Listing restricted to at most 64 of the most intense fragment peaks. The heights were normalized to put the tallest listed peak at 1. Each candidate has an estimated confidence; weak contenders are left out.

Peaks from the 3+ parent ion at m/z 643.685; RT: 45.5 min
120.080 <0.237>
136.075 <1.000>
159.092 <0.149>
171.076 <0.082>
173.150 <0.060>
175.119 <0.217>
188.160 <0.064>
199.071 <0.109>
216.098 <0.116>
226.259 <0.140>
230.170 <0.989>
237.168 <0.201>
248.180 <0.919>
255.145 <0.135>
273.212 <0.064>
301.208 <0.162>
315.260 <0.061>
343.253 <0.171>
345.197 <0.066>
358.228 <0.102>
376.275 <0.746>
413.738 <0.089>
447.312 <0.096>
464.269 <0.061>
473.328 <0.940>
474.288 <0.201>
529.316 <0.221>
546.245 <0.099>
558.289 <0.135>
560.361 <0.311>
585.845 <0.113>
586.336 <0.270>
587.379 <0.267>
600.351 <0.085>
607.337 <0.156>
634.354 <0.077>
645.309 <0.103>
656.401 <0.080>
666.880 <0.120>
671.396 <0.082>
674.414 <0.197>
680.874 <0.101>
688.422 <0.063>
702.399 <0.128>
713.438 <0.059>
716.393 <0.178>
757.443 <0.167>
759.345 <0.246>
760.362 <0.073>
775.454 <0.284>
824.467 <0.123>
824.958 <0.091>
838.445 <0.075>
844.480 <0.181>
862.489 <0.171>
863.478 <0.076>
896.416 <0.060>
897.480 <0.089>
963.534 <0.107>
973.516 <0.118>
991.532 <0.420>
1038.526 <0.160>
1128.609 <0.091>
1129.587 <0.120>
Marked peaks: [(136.075, "imm Y"), (230.170, "whole tag"), (473.328, "y2"), (376.275, "y1"), (991.532, "b7"), (560.361, "y3"), (775.454, "b5"), (587.379, "b3"), (237.168, "y2^2"), (474.288, "b2"), (674.414, "b4"), (844.480, "b6-H2O"), (862.489, "b6"), (343.253, "b1"), (757.443, "b5-H2O"), (973.516, "b7-H2O"), (216.098, "int(SQ)"), (963.534, "a7"), (671.396, "y4-NH3"), (656.401, "b4-H2O"), (688.422, "y4"), (315.260, "a1")]
Top hit: (+229.16)-LMLSTSEYSQSPK(+229.16)
Certainty: 99%
Close rivals: none close
Modified residues: a TMT 6/10/11-plex tag on the N-terminus and a TMT 6/10/11-plex tag on K13 | Chemical formula: C79[13C]8H143N17[15N]2O27S | Intensity explained: 54% | Cleavages seen: 11 of 12 | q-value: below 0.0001 | Residues the ladder does not order: Y8-S9

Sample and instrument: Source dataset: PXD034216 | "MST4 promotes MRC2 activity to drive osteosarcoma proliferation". The sample was prepared from Homo sapiens. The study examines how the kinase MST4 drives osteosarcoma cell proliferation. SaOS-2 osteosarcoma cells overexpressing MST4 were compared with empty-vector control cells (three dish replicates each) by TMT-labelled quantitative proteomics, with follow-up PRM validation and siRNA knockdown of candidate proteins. Sample details: strain: SaOS-2; material: osteosarcoma cells; tmt mix: MST4 overexpression and empty vector control, three replicates each. Proteolysis: trypsin. Data were collected with HCD fragmentation on Orbitrap Fusion.